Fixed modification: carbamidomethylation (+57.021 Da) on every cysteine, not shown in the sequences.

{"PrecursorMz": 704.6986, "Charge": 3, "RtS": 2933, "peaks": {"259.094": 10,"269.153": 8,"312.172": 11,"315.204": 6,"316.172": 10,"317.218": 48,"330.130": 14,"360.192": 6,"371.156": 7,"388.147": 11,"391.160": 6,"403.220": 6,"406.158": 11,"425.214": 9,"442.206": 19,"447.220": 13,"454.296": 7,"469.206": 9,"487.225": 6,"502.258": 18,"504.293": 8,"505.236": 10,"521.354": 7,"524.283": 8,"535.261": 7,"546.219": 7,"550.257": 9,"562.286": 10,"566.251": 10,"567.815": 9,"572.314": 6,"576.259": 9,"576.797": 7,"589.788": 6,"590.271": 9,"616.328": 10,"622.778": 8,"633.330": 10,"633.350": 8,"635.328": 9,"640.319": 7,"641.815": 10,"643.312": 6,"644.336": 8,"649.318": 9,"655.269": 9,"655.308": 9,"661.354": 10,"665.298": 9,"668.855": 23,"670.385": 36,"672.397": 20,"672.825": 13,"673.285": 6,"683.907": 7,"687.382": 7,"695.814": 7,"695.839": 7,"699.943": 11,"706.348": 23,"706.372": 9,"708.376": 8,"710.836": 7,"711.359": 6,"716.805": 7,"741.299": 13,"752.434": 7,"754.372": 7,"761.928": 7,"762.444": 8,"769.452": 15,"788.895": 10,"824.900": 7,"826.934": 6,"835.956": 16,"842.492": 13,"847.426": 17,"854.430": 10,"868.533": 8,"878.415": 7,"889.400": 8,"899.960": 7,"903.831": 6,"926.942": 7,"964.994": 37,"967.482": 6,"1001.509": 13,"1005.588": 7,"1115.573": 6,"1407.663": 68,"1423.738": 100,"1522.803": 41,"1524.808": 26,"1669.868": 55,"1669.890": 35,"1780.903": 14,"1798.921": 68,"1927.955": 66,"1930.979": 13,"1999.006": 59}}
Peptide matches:
* LAEEFVSAMEHVVGPQAAVK	almost certain, 99%
Mods: none | Calculated mass: 2111.0721 Da | Share of listed intensity explained: 46% | Bond coverage: 14 of 19 | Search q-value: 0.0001 | Organism: Caulobacter vibrioides | Measured neutral mass: 2111.074 Da
Ions assigned:
ion	m/z
y3	317.218
y7	670.385
y8	769.452
y9	868.533
y10	1005.588
y11(2+)	567.815
y12(2+)	633.330
y13(2+)	668.855
y14	1423.738
y15	1522.803
y16	1669.868
y17	1798.921
y17(2+)	899.960
y18	1927.955
y19	1999.006
b5	590.271
b8	847.426
b11(2+)	622.778
y8-NH3	752.434
y16-NH3(2+)	826.934
y17-H2O	1780.903
a5	562.286
internal EE	259.094
internal AEE	330.130
internal EEF-H2O	388.147
internal EEF	406.158

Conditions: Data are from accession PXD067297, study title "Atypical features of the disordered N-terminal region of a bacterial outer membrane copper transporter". Organism(s): Caulobacter vibrioides NA1000. Sample conditions: strain: NA1000; medium: PYE. Cleaved with trypsin. Acquisition instrument: timsTOF Pro.